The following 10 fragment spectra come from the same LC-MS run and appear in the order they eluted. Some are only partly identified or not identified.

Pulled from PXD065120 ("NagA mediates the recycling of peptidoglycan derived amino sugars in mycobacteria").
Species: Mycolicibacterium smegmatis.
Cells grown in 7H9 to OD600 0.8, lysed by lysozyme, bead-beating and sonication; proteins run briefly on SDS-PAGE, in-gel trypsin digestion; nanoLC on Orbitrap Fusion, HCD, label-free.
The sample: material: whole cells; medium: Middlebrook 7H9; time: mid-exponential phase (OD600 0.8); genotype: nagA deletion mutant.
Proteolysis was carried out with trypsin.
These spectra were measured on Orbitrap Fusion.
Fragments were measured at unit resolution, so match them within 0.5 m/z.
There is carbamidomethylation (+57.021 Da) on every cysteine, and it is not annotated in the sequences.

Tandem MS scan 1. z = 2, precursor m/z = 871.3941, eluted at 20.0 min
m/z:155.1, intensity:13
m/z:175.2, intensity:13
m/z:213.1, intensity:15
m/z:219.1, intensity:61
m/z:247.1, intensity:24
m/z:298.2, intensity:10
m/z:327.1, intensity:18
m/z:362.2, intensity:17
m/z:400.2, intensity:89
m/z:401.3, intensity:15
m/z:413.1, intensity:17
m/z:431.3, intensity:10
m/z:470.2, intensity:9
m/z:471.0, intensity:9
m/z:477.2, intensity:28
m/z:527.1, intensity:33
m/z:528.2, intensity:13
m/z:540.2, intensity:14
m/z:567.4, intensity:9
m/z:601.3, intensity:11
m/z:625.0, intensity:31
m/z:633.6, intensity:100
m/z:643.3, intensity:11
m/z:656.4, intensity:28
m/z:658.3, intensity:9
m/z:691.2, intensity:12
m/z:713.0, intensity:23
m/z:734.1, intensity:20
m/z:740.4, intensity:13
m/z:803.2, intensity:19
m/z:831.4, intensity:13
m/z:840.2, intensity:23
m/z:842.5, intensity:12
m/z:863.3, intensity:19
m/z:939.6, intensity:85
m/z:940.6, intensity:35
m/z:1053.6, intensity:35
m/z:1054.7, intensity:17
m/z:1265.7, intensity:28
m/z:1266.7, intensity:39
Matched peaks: 175.2 y1, 219.1 a2, 247.1 b2, 362.2 b3, 400.2 y3, 401.3 y3 13C, 470.2 y8(2+), 477.2 b4, 527.1 y9(2+), 633.6 y11(2+), 656.4 y5, 691.2 y12(2+), 803.2 b7, 842.5 y7, 939.6 y8, 940.6 y8 13C, 1053.6 y9, 1054.7 y9 13C, 1265.7 y11
Best match: M[Oxidation]VDDPDNPGEQKPQR (confident, 99%)
Elemental formula: C70H112N22O28S; Source protein: DNA topoisomerase 1 (topA, A0R5D9); Organism: Mycolicibacterium smegmatis

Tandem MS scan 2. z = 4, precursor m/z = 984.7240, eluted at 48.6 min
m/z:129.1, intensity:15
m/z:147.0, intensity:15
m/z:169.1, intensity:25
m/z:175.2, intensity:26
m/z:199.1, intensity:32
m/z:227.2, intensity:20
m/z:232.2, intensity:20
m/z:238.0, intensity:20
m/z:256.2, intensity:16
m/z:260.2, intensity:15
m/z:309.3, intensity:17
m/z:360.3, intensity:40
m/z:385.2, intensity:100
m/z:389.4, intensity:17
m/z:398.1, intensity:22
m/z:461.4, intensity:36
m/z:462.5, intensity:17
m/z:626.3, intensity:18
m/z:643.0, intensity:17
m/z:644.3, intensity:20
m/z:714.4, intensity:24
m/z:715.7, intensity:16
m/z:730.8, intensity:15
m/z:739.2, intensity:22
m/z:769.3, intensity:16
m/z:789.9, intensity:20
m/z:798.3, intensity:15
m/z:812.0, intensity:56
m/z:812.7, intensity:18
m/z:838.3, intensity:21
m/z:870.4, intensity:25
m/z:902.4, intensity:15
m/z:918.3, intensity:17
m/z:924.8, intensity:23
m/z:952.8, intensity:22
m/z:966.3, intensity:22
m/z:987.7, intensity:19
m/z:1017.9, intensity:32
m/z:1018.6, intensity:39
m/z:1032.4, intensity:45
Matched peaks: 129.1 a1 or y1-H2O, 147.0 y1, 260.2 y2, 385.2 b3, 389.4 y3, 769.3 b7, 812.0 b15(2+), 870.4 a8, 902.4 y8-H2O, 924.8 b17(2+), 987.7 b19-H2O(2+), 1032.4 b20(2+)
Best match: RIDPETGEVREPAATPQGSAPASAAPETGGDSDEVTELK (fairly confident, 90%)
Elemental formula: C163H263N47O66; Source protein: Protein GrpE (grpE, A0QQC9); Organism: Mycolicibacterium smegmatis

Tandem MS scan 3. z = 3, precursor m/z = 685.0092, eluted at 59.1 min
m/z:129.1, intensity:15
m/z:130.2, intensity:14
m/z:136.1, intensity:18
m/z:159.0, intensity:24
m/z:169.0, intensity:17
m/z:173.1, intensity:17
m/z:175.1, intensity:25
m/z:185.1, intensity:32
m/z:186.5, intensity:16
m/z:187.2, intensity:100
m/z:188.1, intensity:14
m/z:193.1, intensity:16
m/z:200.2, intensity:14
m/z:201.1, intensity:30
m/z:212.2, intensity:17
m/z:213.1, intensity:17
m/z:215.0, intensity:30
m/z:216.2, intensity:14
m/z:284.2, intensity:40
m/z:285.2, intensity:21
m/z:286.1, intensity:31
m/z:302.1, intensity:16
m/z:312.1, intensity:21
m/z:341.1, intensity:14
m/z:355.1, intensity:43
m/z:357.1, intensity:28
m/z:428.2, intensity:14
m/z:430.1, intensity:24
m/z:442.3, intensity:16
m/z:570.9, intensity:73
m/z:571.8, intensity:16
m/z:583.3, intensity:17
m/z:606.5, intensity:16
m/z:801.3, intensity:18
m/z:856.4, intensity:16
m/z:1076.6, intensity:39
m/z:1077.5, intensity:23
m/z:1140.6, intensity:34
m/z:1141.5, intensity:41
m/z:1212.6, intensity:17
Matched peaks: 175.1 y1, 187.2 a2, 213.1 y3(2+), 215.0 b2, 284.2 b3-H2O, 302.1 b3, 312.1 y2, 355.1 b4-H2O, 442.3 y12(3+), 570.9 y10(2+), 583.3 y5, 606.5 y11(2+), 801.3 y7, 1140.6 y10
Best match: DVSAAGLDIAPNQAM[Oxidation]ASLHR (fairly confident, 90%)
Elemental formula: C85H141N27O30S; Source protein: Acyl-acyl-carrier protein desaturase DesA1 (des, I7FL78); Organism: Mycolicibacterium smegmatis

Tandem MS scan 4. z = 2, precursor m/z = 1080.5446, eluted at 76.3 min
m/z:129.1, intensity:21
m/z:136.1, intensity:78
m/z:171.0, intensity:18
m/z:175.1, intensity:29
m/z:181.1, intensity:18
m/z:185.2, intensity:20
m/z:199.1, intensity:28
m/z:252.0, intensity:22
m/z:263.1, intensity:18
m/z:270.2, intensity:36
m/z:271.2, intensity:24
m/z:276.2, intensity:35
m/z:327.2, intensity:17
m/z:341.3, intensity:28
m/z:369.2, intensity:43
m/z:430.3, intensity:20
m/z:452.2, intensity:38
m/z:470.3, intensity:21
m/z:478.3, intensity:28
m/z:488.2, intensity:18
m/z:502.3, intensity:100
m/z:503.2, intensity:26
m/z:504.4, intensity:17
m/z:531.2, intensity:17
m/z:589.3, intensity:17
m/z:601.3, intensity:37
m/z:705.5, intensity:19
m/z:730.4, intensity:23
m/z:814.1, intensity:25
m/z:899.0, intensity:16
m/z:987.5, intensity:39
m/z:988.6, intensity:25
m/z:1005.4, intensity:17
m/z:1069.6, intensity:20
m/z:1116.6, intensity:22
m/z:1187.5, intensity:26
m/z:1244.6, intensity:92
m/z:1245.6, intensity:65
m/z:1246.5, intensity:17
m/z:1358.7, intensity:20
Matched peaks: 136.1 Y immonium, 171.0 b2, 175.1 y1, 276.2 y2, 502.3 y4, 503.2 y4 13C, 601.3 y5, 730.4 y6, 987.5 y9, 988.6 y9 13C, 1116.6 y10, 1187.5 y11, 1244.6 y12, 1245.6 y12 13C
Best match: GIYPTAVTIGAEGAEEVPETR (confident, 99%)
Elemental formula: C94H150N24O34; Source protein: Proteasome subunit beta (prcB, A0QZ47); Organism: Mycolicibacterium smegmatis

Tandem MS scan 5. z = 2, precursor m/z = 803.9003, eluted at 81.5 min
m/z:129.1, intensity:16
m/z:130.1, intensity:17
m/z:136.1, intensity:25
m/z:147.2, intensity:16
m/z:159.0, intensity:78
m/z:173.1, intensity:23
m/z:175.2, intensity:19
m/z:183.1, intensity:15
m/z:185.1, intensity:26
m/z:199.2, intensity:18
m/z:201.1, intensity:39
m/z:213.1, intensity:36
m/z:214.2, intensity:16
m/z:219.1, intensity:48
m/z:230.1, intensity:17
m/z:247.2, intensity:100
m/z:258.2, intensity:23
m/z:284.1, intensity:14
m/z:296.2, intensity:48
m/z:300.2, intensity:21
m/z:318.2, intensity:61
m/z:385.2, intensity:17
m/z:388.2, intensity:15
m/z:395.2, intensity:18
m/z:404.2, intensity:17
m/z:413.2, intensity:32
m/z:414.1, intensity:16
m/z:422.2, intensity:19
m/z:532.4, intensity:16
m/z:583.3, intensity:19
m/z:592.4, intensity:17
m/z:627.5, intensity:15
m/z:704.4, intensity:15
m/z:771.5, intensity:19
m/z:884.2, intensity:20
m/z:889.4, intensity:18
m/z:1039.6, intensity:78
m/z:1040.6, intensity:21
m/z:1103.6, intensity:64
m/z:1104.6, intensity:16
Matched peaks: 129.1 y1-H2O, 130.1 y1-NH3, 147.2 y1, 159.0 W immonium, 201.1 y2-NH3, 219.1 a2, 247.2 b2, 258.2 y3-NH3, 300.2 b3-H2O, 318.2 b3, 404.2 y4-H2O, 422.2 y4, 583.3 b5-H2O, 592.4 y6, 1103.6 y11, 1104.6 y11 13C
Best match: VFAWPDAEVAVM[Oxidation]GAK (fairly confident, 90%)
Elemental formula: C74H111N17O21S; Source protein: Propionyl-CoA carboxylase beta chain (MSMEG_4329, A0R0B6); Organism: Mycolicibacterium smegmatis

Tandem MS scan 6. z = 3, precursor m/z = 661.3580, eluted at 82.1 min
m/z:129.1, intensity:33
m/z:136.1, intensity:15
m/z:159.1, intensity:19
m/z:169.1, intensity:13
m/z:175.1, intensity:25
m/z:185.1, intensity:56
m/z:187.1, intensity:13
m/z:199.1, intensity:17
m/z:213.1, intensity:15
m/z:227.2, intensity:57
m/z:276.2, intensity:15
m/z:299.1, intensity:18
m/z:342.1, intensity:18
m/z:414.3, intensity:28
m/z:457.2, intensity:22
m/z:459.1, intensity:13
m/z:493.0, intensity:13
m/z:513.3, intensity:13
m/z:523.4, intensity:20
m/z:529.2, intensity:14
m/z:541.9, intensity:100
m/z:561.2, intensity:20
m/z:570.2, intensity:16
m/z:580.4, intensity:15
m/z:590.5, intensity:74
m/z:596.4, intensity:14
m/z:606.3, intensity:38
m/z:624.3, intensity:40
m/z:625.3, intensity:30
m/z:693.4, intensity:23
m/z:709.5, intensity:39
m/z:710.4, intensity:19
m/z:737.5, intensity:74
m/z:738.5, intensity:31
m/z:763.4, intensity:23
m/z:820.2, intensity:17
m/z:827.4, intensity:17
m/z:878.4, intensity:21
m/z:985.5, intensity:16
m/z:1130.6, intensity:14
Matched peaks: 213.1 b4(2+), 523.4 b5, 529.2 y5, 580.4 b16(3+), 596.4 a6, 606.3 b6-H2O, 624.3 b6, 709.5 a7, 737.5 b7, 738.5 b7 13C, 820.2 b15(2+), 878.4 y16(2+), 1130.6 y10-H2O
Best match: ARVPVTLPEDDLFKGVEP (fairly confident, 90%)
Elemental formula: C90H144N22O28; Source protein: Mycothiol S-conjugate amidase (mca, A0R2W9); Organism: Mycolicibacterium smegmatis

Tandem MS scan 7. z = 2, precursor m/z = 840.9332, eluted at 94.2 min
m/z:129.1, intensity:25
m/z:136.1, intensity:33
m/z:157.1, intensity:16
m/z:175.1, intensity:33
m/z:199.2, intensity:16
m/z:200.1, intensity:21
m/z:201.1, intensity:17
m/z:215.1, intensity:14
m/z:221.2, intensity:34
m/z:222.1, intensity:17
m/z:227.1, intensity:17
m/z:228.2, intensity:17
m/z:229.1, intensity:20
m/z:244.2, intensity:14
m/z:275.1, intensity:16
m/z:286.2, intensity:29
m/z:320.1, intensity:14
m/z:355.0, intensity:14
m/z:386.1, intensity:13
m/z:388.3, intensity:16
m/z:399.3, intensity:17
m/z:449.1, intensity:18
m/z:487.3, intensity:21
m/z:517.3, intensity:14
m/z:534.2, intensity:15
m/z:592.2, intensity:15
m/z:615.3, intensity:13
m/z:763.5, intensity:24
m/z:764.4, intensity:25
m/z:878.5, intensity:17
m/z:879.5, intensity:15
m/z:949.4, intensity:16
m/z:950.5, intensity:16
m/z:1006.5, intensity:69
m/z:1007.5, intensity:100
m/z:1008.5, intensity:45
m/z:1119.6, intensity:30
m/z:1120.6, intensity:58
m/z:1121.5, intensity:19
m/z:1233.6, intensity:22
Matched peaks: 157.1 y1-H2O, 175.1 y1, 221.2 b2, 286.2 y2-NH3, 320.1 b3, 399.3 y3-NH3, 449.1 b4, 487.3 y4, 763.5 y6, 878.5 y7, 949.4 y8, 1006.5 y9, 1119.6 y10
Best match: YGVELIGADFEAIQR (confident, 99%)
Elemental formula: C76H117N19O24; Source protein: Carbamoyl phosphate synthase large chain (carB, A0QWS5); Organism: Mycolicibacterium smegmatis

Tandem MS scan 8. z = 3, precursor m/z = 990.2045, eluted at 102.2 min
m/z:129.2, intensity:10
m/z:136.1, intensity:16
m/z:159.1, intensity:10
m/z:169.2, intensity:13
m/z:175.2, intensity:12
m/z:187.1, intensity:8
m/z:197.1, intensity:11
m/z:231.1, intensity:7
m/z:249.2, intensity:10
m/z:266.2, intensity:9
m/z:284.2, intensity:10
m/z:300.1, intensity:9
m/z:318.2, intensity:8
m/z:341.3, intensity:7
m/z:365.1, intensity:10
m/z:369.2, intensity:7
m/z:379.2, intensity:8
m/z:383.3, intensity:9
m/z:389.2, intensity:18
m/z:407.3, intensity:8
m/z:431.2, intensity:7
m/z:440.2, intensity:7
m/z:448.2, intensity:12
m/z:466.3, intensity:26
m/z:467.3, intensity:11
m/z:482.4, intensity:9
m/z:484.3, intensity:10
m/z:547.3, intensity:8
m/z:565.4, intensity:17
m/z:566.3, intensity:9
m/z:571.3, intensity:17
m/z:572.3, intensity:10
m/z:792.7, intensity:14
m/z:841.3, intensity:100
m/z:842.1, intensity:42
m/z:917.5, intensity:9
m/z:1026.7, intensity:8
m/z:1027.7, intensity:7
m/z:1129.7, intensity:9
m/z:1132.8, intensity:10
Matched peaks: 175.2 y1, 231.1 b2-H2O, 249.2 b2, 318.2 b3-H2O, 389.2 b4-H2O, 407.3 b4, 484.3 y5-NH3, 565.4 a6, 571.3 y12(2+), 792.7 y16(2+), 841.3 y17(2+), 1026.7 y11
Best match: FTSAVSLPVSVTVPPEDTDKAALAALGVGR (fairly confident, 90%)
Elemental formula: C132H218N34O43; Source protein: Transferase (MSMEG_0422, A0QPJ7); Organism: Mycolicibacterium smegmatis

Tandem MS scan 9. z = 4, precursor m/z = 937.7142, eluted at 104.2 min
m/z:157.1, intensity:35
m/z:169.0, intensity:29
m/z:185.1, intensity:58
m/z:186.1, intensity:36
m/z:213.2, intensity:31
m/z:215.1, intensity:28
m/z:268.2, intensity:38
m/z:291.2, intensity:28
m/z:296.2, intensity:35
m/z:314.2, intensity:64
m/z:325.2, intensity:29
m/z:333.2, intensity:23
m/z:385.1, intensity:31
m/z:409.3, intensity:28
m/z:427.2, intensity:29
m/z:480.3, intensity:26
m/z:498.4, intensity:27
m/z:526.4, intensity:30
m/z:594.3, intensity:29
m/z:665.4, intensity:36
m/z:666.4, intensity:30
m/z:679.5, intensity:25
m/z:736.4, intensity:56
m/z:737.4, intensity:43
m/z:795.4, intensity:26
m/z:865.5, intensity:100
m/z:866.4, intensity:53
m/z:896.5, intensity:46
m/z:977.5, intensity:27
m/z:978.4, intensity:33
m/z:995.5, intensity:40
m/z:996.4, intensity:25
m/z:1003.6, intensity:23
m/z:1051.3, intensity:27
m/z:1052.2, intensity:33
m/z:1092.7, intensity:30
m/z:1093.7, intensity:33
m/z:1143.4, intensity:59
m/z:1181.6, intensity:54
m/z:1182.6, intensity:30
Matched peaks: 291.2 y3, 498.4 y9(2+) or b10(2+), 736.4 b8-NH3, 795.4 y7, 865.5 b9-NH3, 866.4 b9-NH3 13C, 896.5 y8, 977.5 b10-H2O or y9-H2O, 995.5 y9 or b10, 1092.7 y21(2+), 1181.6 y11, 1182.6 y11 13C
Best match: GNPINTVGELPAVGSSAPGFTLTGTDLGEVTNDQFSGK (tentative, 60%); or something else (tentative, 40%)

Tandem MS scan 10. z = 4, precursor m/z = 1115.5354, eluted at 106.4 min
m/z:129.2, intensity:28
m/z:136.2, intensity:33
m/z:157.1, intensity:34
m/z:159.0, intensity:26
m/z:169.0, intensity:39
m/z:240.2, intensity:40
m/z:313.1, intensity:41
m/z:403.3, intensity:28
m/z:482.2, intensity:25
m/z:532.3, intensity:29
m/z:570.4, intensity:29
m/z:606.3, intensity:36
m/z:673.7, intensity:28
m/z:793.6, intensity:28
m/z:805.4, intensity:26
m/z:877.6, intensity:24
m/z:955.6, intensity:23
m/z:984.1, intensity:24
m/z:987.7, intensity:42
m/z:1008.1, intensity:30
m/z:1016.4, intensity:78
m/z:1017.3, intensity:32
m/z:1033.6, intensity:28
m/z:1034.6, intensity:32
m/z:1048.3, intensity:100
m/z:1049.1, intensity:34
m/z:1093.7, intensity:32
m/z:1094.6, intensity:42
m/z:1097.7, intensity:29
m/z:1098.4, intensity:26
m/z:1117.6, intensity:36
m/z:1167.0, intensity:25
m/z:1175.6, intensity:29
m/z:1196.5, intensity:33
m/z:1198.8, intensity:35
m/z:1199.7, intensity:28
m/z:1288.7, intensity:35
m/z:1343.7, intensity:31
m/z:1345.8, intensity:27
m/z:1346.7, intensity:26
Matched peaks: 129.2 y1-H2O or y2-H2O(2+), 136.2 Y immonium, 157.1 a2, 159.0 W immonium, 313.1 b3, 403.3 y3, 482.2 b4-NH3, 532.3 y4, 570.4 b5, 673.7 b12(2+), 793.6 y13(2+) or y21-H2O(3+), 805.4 y7, 987.7 y17(2+), 1033.6 y9, 1034.6 a9, 1175.6 b10, 1196.5 y10, 1198.8 y21(2+), 1288.7 b11, 1343.7 y11, 1345.8 b12, 1346.7 b12 13C
Best match: ALQWALIEHILGANPAAYMYAMGPGM[Oxidation]SEIFYNNGTDEQKK (tentative, 60%); or ALQWALIEHILGANPAAYMYAM[Oxidation]GPGMSEIFYNNGTDEQKK (doubtful, 20%); or ALQWALIEHILGANPAAYM[Oxidation]YAMGPGMSEIFYNNGTDEQKK (doubtful, 10%)
Source protein: Broad-specificity linear acyl-CoA dehydrogenase FadE5 (fadE5, Q3L887); Organism: Mycolicibacterium smegmatis